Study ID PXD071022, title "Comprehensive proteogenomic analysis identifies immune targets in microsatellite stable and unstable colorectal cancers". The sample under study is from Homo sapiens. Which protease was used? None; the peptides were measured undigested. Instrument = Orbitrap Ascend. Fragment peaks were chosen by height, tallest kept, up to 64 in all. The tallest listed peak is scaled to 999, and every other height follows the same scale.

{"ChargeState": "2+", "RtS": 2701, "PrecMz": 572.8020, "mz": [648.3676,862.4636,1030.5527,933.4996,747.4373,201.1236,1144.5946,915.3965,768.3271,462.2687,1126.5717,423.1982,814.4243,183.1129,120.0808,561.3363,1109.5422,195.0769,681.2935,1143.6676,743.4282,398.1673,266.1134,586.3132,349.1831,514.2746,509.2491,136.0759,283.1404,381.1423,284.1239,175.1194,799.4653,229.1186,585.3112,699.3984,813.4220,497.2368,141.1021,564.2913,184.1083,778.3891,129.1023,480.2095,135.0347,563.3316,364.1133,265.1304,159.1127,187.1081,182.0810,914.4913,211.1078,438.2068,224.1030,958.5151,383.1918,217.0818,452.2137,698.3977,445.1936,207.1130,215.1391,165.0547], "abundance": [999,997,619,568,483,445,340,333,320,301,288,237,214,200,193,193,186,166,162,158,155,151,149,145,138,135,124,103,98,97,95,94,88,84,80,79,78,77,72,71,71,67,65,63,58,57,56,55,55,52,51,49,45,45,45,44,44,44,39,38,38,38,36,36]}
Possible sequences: {"NPADVSVISSR": "99%"}
Modifications: none | Precursor error: +0.9 ppm | Share of listed intensity explained: 62% | Cleavages seen: 9 of 10 | Neutral mass: 1143.589 Da | Order not shown by the fragments: none
What each peak is: 159.1127 [VS-CO internal]; 175.1194 [y1+]; 183.1129 [IS-H2O internal]; 184.1083 [a2+]; 187.1081 [VS internal]; 195.0769 [b2-NH3+]; 201.1236 [IS internal]; 265.1304 [b3-H2O+]; 266.1134 [b3-NH3+]; 283.1404 [b3+]; 284.1239 [PAD internal]; 349.1831 [y3+]; 381.1423 [b4-NH3+]; 383.1918 [PADV internal]; 398.1673 [b4+]; 462.2687 [y4+]; 480.2095 [b5-NH3+]; 497.2368 [b5+]; 561.3363 [y5+]; 564.2913 [precursor-NH3++]; 648.3676 [y6+]; 747.4373 [y7+]; 862.4636 [y8+]; 933.4996 [y9+]; 1030.5527 [y10+]; 1144.5946 [precursor+]
Another precursor seems to contribute: EVFSGDGRNY [z=2] - 182.0810 [y1+]; 229.1186 [b2+]; 509.2491 [y4+]; 681.2935 [y6+]; 768.3271 [y7+]; 915.3965 [y8+]